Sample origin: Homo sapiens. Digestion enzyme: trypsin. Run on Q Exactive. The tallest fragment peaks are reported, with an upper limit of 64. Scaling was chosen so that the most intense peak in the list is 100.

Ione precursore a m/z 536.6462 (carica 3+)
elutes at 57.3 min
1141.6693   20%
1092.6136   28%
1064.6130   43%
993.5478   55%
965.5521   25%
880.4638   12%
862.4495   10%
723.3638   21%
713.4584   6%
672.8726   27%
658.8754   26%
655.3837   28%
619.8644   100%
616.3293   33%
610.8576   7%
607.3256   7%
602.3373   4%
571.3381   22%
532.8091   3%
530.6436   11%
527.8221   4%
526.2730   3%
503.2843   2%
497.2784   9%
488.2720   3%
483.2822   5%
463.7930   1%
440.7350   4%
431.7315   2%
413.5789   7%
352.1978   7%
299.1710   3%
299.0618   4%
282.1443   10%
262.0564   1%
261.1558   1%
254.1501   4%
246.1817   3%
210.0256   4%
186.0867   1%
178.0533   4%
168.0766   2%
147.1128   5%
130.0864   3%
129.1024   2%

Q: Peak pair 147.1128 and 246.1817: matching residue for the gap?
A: The step is 99.0689; valine (V) has residue mass 99.0684 and matches it.

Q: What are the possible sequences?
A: QGLAPSQGRPGLSLVK
Conf.: confident

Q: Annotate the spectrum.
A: 147.1128 [y1], 246.1817 [y2], 713.4584 [y7], 463.7930 [y9++], 527.8221 [y10++], 1141.6693 [y11], 571.3381 [y11++], 619.8644 [y12++], 655.3837 [y13++], 186.0867 [b2], 299.1710 [b3], 129.1024 [y1-H2O], 130.0864 [y1-NH3], 610.8576 [y12-H2O++], 168.0766 [b2-H2O], 282.1443 [b3-NH3], 352.1978 [b4-H2O], 616.3293 [b13-H2O++], 672.8726 [b14-H2O++], 530.6436 [p-H2O+++], 526.2730 [internal PSQGR]